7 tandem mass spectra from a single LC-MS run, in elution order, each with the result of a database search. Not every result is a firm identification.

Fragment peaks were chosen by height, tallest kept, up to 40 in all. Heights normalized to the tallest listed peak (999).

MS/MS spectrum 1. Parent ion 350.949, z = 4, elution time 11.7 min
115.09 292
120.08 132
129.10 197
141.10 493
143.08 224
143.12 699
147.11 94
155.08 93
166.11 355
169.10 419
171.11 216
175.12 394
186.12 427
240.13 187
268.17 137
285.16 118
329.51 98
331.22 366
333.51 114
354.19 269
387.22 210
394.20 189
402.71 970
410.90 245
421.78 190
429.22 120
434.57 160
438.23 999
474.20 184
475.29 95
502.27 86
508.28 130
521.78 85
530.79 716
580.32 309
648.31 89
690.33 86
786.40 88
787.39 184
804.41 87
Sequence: VAAVK[Carbamidomethyl]APGFGDRR
Reliability: fair, 70%
Lower-ranked matches: another sequence or form (speculative, 30%)
Peak annotations:
115.09 292 int. AA-28
120.08 132 Imm-F
129.10 197 ?
141.10 493 int. AP-28
143.08 224 int. AA
143.12 699 a2
147.11 94 ?
155.08 93 int. PG
166.11 355 y2^2+
169.10 419 int. AP
171.11 216 b2
175.12 394 y1
186.12 427 ?
240.13 187 ?
268.17 137 ?
285.16 118 ?
329.51 98 ?
331.22 366 y2
333.51 114 ?
354.19 269 ?
387.22 210 y10^3+
394.20 189 y7-17^2+
402.71 970 y7^2+
410.90 245 y11^3+
421.78 190 ?
429.22 120 y3-17
434.57 160 y12^3+
438.23 999 y8^2+
474.20 184 int. PGFGD
475.29 95 ?
502.27 86 ?
508.28 130 ?
521.78 85 y9-18^2+
530.79 716 y9^2+
580.32 309 y10^2+
648.31 89 ?
690.33 86 y6-17
786.40 88 y7-18
787.39 184 y7-17
804.41 87 y7

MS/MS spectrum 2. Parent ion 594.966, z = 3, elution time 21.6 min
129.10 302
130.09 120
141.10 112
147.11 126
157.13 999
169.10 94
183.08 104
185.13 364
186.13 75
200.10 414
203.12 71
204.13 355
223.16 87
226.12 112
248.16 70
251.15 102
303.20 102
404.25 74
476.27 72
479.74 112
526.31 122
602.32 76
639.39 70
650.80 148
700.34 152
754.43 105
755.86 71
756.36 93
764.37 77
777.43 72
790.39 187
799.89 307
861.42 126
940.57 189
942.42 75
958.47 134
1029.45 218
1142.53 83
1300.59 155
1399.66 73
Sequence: AIAQVGTISANSDETVGK, carrying a sodium ion in place of a proton (+21.982 Da) at an undetermined site
Reliability: good, 90%
Lower-ranked matches: none
Peak annotations:
129.10 302 y1-18
130.09 120 y1-17
141.10 112 ?
147.11 126 y1
157.13 999 a2
169.10 94 ?
183.08 104 ?
185.13 364 b2
186.13 75 y2-18
200.10 414 int. AQ
203.12 71 ?
204.13 355 y2
223.16 87 ?
226.12 112 ?
248.16 70 ?
251.15 102 ?
303.20 102 y3
404.25 74 y4
476.27 72 ?
479.74 112 ?
526.31 122 ?
602.32 76 ?
639.39 70 ?
650.80 148 y13^2+
700.34 152 y14^2+
754.43 105 ?
755.86 71 y15-17^2+
756.36 93 y15-17^2+ 13C
764.37 77 y15^2+
777.43 72 ?
790.39 187 ?
799.89 307 y16^2+
861.42 126 ?
940.57 189 ?
942.42 75 y9
958.47 134 ?
1029.45 218 y10
1142.53 83 y11
1300.59 155 y13
1399.66 73 y14

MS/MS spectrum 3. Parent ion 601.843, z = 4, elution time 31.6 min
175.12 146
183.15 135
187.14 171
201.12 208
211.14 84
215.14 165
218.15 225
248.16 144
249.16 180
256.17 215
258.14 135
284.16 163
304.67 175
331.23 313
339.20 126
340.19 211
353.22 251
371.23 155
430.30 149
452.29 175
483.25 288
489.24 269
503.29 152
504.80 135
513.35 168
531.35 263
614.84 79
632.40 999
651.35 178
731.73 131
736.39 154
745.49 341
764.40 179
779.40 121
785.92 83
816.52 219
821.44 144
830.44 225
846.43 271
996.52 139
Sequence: VGTIGHVDHGKTTLTAAITTVLAK
Reliability: good, 90%
Lower-ranked matches: none
Peak annotations:
175.12 146 ?
183.15 135 ?
187.14 171 int. TI-28
201.12 208 y2-17
211.14 84 ?
215.14 165 int. TI
218.15 225 y2
248.16 144 ?
249.16 180 ?
256.17 215 int. AAI
258.14 135 b3
284.16 163 ?
304.67 175 ?
331.23 313 y3
339.20 126 ?
340.19 211 ?
353.22 251 b4-18
371.23 155 b4
430.30 149 y4
452.29 175 ?
483.25 288 ?
489.24 269 ?
503.29 152 ?
504.80 135 ?
513.35 168 ?
531.35 263 y5
614.84 79 ?
632.40 999 y6
651.35 178 ?
731.73 131 ?
736.39 154 ?
745.49 341 y7
764.40 179 ?
779.40 121 b8
785.92 83 b16-18^2+
816.52 219 y8
821.44 144 b17-18^2+
830.44 225 b17^2+
846.43 271 ?
996.52 139 ?

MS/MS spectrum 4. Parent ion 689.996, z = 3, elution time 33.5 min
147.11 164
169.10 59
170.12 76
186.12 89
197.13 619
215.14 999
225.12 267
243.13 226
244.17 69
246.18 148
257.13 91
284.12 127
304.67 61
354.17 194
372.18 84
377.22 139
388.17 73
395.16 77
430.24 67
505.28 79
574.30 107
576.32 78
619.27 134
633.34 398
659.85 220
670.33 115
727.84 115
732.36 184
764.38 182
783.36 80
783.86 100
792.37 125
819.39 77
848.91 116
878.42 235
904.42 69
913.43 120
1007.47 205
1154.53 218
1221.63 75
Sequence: EIELEDK[Carbamidomethyl]FENMGAQMVK
Reliability: good, 85%
Lower-ranked matches: EIELED[Carbamidomethyl]KFENMGAQMVK (speculative, 5%)
Positional isomers that this scan does not fully resolve.
Peak annotations (top candidate):
147.11 164 y1
169.10 59 ?
170.12 76 ?
186.12 89 ?
197.13 619 ?
215.14 999 a2
225.12 267 b2-18
243.13 226 b2
244.17 69 ?
246.18 148 y2
257.13 91 int. GAQ
284.12 127 ?
304.67 61 ?
354.17 194 b3-18
372.18 84 b3
377.22 139 y3
388.17 73 int. MGAQ
395.16 77 ?
430.24 67 ?
505.28 79 y4
574.30 107 ?
576.32 78 y5
619.27 134 ?
633.34 398 y6
659.85 220 ?
670.33 115 y11^2+
727.84 115 y12^2+
732.36 184 ?
764.38 182 y7
783.36 80 y13-18^2+
783.86 100 y13-17^2+
792.37 125 y13^2+
819.39 77 ?
848.91 116 y14^2+
878.42 235 y8
904.42 69 y15-18^2+
913.43 120 y15^2+
1007.47 205 y9
1154.53 218 y10
1221.63 75 ?

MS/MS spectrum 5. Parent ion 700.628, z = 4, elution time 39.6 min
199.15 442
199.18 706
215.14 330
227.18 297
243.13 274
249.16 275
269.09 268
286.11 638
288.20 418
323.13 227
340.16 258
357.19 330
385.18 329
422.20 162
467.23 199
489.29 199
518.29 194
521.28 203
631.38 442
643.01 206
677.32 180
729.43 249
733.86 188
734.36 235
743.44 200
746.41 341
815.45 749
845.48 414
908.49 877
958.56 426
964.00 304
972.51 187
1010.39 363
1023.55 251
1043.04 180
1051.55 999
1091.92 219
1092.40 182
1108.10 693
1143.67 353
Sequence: GNNVVVLGTQWGDEGKGKIVDLLTER with an M+2 precursor
Reliability: firm, 99%
Lower-ranked matches: none
Peak annotations:
199.15 442 int. VV
199.18 706 int. LL-28
215.14 330 int. LT
227.18 297 int. LL
243.13 274 ?
249.16 275 ?
269.09 268 b3-17
286.11 638 b3
288.20 418 ?
323.13 227 ?
340.16 258 ?
357.19 330 a4
385.18 329 b4
422.20 162 ?
467.23 199 b5-17
489.29 199 ?
518.29 194 y4
521.28 203 ?
631.38 442 y5
643.01 206 ?
677.32 180 ?
729.43 249 y13^2+
733.86 188 ?
734.36 235 ?
743.44 200 ?
746.41 341 y6
815.45 749 y15^2+
845.48 414 y7
908.49 877 y16^2+
958.56 426 y8
964.00 304 y17-17^2+
972.51 187 y17^2+
1010.39 363 ?
1023.55 251 ?
1043.04 180 y19-17^2+
1051.55 999 y19^2+
1091.92 219 ?
1092.40 182 ?
1108.10 693 y20^2+
1143.67 353 y10

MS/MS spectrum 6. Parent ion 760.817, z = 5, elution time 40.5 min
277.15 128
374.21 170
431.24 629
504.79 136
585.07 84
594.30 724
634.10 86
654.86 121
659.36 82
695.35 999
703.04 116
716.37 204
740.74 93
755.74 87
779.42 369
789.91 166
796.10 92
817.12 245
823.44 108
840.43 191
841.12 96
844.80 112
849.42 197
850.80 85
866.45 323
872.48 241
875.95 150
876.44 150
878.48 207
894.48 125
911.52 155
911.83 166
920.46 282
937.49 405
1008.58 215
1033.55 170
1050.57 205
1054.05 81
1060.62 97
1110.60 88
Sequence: TKPHVNVGTIGHVDHGKTTLTAAITTVLAK[Carbamyl]TYGGAAR
Reliability: tentative, 40%
Lower-ranked matches: another sequence or form (tentative, 60%)
Peak annotations:
277.15 128 ?
374.21 170 y4
431.24 629 y5
504.79 136 ?
585.07 84 ?
594.30 724 y6
634.10 86 ?
654.86 121 ?
659.36 82 b6-18
695.35 999 y7
703.04 116 ?
716.37 204 ?
740.74 93 ?
755.74 87 b22^3+
779.42 369 b23^3+
789.91 166 ?
796.10 92 ?
817.12 245 b24^3+
823.44 108 ?
840.43 191 ?
841.12 96 ?
844.80 112 ?
849.42 197 y8-17
850.80 85 b25^3+
866.45 323 y8
872.48 241 ?
875.95 150 ?
876.44 150 ?
878.48 207 ?
894.48 125 ?
911.52 155 ?
911.83 166 ?
920.46 282 y9-17
937.49 405 y9
1008.58 215 ?
1033.55 170 y10-17
1050.57 205 y10
1054.05 81 ?
1060.62 97 ?
1110.60 88 ?

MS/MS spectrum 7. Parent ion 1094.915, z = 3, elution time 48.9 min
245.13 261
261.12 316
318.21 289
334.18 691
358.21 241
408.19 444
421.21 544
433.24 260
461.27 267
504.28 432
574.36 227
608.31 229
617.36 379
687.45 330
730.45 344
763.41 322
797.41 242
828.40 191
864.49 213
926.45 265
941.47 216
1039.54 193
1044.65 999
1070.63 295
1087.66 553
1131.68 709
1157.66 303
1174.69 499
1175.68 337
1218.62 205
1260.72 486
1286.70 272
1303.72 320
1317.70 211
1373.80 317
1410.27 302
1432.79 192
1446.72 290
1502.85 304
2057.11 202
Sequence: GYLSPYFINKPETGAVELESPFILLADK[Carbamyl]K
Reliability: tentative, 40%
Lower-ranked matches: another sequence or form (tentative, 60%)
Peak annotations:
245.13 261 int. PF
261.12 316 int. PY
318.21 289 y2
334.18 691 b3
358.21 241 int. PFI
408.19 444 int. PYF
421.21 544 b4
433.24 260 y3
461.27 267 ?
504.28 432 y4
574.36 227 ?
608.31 229 ?
617.36 379 y5
687.45 330 ?
730.45 344 y6
763.41 322 int. PYFINK
797.41 242 ?
828.40 191 b7
864.49 213 ?
926.45 265 ?
941.47 216 b8
1039.54 193 ?
1044.65 999 ?
1070.63 295 y9-17
1087.66 553 y9
1131.68 709 ?
1157.66 303 y10-17
1174.69 499 y10
1175.68 337 ?
1218.62 205 ?
1260.72 486 ?
1286.70 272 y11-17
1303.72 320 y11
1317.70 211 ?
1373.80 317 ?
1410.27 302 ?
1432.79 192 ?
1446.72 290 ?
1502.85 304 ?
2057.11 202 ?

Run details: Digestion: trypsin. Recorded with HCD fragmentation (instrument: Q Exactive).